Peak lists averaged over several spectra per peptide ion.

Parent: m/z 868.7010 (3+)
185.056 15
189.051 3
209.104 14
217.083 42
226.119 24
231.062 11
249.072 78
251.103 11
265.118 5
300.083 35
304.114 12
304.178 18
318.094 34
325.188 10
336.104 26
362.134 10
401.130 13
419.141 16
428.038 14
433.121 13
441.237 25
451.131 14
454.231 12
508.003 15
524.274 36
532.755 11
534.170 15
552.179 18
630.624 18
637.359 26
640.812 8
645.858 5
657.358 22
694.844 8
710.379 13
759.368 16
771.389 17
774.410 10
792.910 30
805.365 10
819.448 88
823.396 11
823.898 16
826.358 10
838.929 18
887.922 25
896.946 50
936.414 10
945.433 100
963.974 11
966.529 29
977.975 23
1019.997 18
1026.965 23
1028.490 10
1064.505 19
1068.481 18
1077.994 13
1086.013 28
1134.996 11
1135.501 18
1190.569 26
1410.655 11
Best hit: RFHT[Phospho]LSGGKPQVEGAEDYTDSDD, probability 0.80; or RFHTLS[Phospho]GGKPQVEGAEDYTDSDD, probability 0.15
These differ only in where the modification sits.
Protein: Macrodomain Ori protein (maoP, P0ADN2)
Annotated peaks, taking the likeliest candidate: 945.433 b17++; 249.072 y2+; 217.083 int(TD); 524.274 b4-H3PO4+; 318.094 y3-H2O+; 966.529 b9-H3PO4+; 1086.013 b20-H3PO4++; 637.359 b5-H3PO4+; 336.104 y3+; 441.237 b3+; 887.922 b16++; 226.119 int(PQ); 977.975 b18-H3PO4++; 1026.965 b18++; 1064.505 b9+; 304.178 b2+; 552.179 y5+; 838.929 b16-H3PO4++; 1068.481 b19-H2O++; 1135.501 b20++ iso1; 823.898 b15++ iso1; 759.368 b13++; 419.141 int(TDSD); 534.170 y5-H2O+; 451.131 y4+; 710.379 b13-H3PO4++; 433.121 y4-H2O+; 454.231 int(PQVE); 304.114 int(TDS); 823.396 b15++; 1134.996 b20++; 532.755 b9++; 231.062 y2-H2O+; 325.188 int(PQV); 774.410 b15-H3PO4++; 936.414 b8+; 694.844 b12++; 645.858 b12-H3PO4++; 265.118 int(YT)

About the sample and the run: Sample source (organism): Escherichia coli. Fragmented by HCD.